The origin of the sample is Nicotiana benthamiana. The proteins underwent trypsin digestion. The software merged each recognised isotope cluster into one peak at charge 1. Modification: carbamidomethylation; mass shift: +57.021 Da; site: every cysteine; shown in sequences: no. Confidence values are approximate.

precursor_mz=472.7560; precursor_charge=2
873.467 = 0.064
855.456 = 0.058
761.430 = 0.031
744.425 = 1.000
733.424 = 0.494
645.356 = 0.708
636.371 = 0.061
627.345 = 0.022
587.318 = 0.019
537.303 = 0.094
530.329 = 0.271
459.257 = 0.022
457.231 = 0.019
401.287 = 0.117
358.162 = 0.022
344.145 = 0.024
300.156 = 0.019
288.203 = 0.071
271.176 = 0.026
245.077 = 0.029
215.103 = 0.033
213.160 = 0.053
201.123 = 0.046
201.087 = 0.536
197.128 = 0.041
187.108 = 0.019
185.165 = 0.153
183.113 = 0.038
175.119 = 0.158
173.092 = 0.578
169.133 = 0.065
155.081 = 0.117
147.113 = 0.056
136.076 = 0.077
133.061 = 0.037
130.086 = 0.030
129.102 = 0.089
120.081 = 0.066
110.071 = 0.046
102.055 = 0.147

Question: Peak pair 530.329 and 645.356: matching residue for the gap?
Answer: Observed 115.027, residue mass 115.027, matched to aspartate (D).

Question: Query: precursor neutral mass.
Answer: 943.497 Da = 2 × (m/z − 1.00728).

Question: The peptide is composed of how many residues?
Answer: 8 residues in total.

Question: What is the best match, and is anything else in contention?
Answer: AEVDELLR
Posterior probability: 99%

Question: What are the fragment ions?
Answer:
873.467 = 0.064 [y(7)]
855.456 = 0.058 [y(7)-H2O]
761.430 = 0.031 [?]
744.425 = 1.000 [y(6)]
733.424 = 0.494 [?]
645.356 = 0.708 [y(5)]
636.371 = 0.061 [?]
627.345 = 0.022 [y(5)-H2O]
587.318 = 0.019 [?]
537.303 = 0.094 [?]
530.329 = 0.271 [y(4)]
459.257 = 0.022 [?]
457.231 = 0.019 [internal VDEL]
401.287 = 0.117 [y(3)]
358.162 = 0.022 [internal DEL]
344.145 = 0.024 [internal EVD]
300.156 = 0.019 [b(3)]
288.203 = 0.071 [y(2)]
271.176 = 0.026 [y(2)-NH3]
245.077 = 0.029 [internal DE]
215.103 = 0.033 [internal VD]
213.160 = 0.053 [?]
201.123 = 0.046 [?]
201.087 = 0.536 [b(2)]
197.128 = 0.041 [?]
187.108 = 0.019 [internal VD-CO]
185.165 = 0.153 [?]
183.113 = 0.038 [?]
175.119 = 0.158 [y(1)]
173.092 = 0.578 [a(2)]
169.133 = 0.065 [?]
155.081 = 0.117 [?]
147.113 = 0.056 [?]
136.076 = 0.077 [?]
133.061 = 0.037 [?]
130.086 = 0.030 [?]
129.102 = 0.089 [?]
120.081 = 0.066 [?]
110.071 = 0.046 [?]
102.055 = 0.147 [immonium E]

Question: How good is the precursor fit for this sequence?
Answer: The m/z calculates to 472.7560, so the error is 0.0 ppm.